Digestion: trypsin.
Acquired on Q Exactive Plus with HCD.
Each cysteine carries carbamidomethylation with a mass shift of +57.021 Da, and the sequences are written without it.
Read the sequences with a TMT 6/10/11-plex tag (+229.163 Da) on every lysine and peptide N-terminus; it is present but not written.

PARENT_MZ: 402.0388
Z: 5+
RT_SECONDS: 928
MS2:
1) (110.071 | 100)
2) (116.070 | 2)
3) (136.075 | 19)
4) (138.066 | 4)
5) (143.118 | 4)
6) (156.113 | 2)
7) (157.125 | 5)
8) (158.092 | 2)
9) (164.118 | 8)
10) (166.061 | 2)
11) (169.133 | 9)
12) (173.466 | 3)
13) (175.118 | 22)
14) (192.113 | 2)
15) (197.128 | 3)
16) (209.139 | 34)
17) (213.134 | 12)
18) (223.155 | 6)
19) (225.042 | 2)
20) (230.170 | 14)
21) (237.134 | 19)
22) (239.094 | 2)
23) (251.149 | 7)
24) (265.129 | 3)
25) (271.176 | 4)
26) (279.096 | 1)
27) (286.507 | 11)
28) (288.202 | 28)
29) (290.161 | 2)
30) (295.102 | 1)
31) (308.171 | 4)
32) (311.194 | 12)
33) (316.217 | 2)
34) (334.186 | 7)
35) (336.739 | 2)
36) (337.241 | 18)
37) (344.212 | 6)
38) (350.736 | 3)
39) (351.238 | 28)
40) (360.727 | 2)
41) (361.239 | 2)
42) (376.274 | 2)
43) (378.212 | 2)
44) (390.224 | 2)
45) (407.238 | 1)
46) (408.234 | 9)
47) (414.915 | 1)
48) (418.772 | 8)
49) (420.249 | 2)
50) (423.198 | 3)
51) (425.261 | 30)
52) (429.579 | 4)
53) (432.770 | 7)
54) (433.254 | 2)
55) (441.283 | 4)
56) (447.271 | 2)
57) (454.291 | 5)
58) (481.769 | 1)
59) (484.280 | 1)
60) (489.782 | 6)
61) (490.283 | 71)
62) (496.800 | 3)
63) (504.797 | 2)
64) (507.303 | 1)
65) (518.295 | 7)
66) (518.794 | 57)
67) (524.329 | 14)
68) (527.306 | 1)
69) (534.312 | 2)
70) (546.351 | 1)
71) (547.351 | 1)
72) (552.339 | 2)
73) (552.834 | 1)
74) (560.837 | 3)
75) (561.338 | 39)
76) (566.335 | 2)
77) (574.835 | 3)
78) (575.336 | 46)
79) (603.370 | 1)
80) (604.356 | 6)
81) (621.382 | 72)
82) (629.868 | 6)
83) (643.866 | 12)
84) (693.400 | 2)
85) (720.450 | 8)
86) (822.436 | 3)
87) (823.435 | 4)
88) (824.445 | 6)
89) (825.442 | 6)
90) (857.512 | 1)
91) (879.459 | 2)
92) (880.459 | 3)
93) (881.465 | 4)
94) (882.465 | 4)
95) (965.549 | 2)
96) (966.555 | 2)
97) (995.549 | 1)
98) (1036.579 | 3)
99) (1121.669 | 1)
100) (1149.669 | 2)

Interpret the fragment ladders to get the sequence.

The precursor at m/z 402.0388, charge 5+, has a neutral mass of 2005.158 Da.

y ladder (C-terminus first), start = water + proton (19.018):
y1 175.118: +156.100 = R
y2 288.202: +113.084 = L/I
y3 425.261: +137.059 = H
y4 524.329: +99.068 = V
y5 621.382: +97.053 = P
y6 720.450: +99.068 = V
y7 857.512: +137.062 = H
Beyond the last y ion, up to the whole peptide (MH+): 1148.65 = an unassigned stretch

b ions in order from the N-terminus, measured from a proton (1.007):
b1 344.212: +343.205 = N with the terminal +229.16
b 1036.579: +692.367 = an unassigned stretch
b 1149.669: +113.090 = L/I

So far the sequence reads N[692.367]LHVPVHLR, with masses in place of the unread parts. Each L may be isoleucine.

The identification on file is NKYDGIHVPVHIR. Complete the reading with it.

692.367 = K[+229.1629]YDG (calculated 692.370)
The whole peptide comes to 2005.163 Da, against 2005.158 measured.

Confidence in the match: near certain, 99%
Fragment assignments: 110.071 = imm H, 621.382 = y5, 490.283 = b4++, 518.794 = b5++, 575.336 = b6++, 209.139 = internal HV-CO, 425.261 = y3, 351.238 = b2++, 288.202 = y2, 175.118 = y1, 136.075 = imm Y, 237.134 = internal HV, 230.170 = tag ion, 524.329 = y4, 311.194 = y5++, 643.866 = b7++, 213.134 = y3++, 286.507 = y7+++, 169.133 = internal VP-CO, 408.234 = y3-NH3, 720.450 = y6, 432.770 = b3++, 334.186 = internal HVP, 251.149 = internal IH, 344.212 = b1, 604.356 = y5-NH3, 223.155 = internal IH-CO, 429.579 = b7+++, 271.176 = y2-NH3, 308.171 = internal GIH, 197.128 = internal VP, 1036.579 = b5, 423.198 = internal DGIH, 566.335 = b6-H2O++, 158.092 = y1-NH3, 447.271 = internal IHVP, 1149.669 = b6, 316.217 = a1, 360.727 = y6++, 693.400 = b8++, 433.254 = internal HVPV, 1121.669 = a6, 857.512 = y7, 481.769 = b4-NH3++, 507.303 = y4-NH3, 407.238 = internal GIHV, 279.096 = internal YD